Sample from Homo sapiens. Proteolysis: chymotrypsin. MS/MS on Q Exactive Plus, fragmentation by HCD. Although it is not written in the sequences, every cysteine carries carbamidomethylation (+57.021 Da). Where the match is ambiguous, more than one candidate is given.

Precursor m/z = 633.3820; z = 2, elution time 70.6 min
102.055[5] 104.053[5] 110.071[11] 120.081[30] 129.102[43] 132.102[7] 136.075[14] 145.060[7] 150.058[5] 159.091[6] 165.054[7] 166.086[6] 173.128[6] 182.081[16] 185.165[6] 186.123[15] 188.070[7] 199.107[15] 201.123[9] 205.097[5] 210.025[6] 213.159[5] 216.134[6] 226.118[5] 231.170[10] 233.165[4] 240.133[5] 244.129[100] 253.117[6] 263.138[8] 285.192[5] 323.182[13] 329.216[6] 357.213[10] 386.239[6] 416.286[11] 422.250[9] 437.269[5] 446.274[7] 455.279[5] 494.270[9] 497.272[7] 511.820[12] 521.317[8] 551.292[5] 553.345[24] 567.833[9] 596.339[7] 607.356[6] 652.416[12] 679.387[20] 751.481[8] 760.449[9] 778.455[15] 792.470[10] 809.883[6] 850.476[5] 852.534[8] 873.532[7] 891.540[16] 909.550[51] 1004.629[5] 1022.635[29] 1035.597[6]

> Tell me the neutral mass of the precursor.
The expression (m/z − 1.00728) × 2 evaluates to 1264.749 Da.

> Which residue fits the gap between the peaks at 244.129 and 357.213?
Gap: 113.084 | Match: leucine or isoleucine (L/I) | Residue mass: 113.084

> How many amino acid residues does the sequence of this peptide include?
Its length is 13 residues.

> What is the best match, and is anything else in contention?
SGVLGTVVHGKVL
Certainty: 99%
Could also be: none

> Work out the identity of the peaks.
110.071 = Imm-H, 132.102 = y(1), 145.060 = b(2), 173.128 = internal TV-CO, 186.123 = internal GK, 201.123 = internal TV, 213.159 = y(2)-H2O, 216.134 = a(3), 226.118 = b(3)-H2O, 231.170 = y(2), 244.129 = b(3), 285.192 = internal GKV, 323.182 = internal HGK, 329.216 = a(4), 357.213 = b(4), 416.286 = y(4), 422.250 = internal VHGK, 446.274 = y(9)-H2O++, 455.279 = y(9)++, 497.272 = b(6)-H2O, 511.820 = y(10)++, 553.345 = y(5), 567.833 = b(12)++, 596.339 = b(7)-H2O, 652.416 = y(6), 751.481 = y(7), 850.476 = b(9), 852.534 = y(8), 891.540 = y(9)-H2O, 909.550 = y(9), 1004.629 = y(10)-H2O, 1022.635 = y(10), 1035.597 = b(11)

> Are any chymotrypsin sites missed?
1 (after L4).

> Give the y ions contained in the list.
y1, y2, y4, y5, y6, y7, y8, y9 and y10.

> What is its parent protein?
Mitochondrial carrier homolog 2 (MTCH2, Q9Y6C9), residues 80 to 92.

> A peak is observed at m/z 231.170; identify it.
At m/z 231.170 the ion is y(2), which denotes the last 2 residues (VL), charge 1+.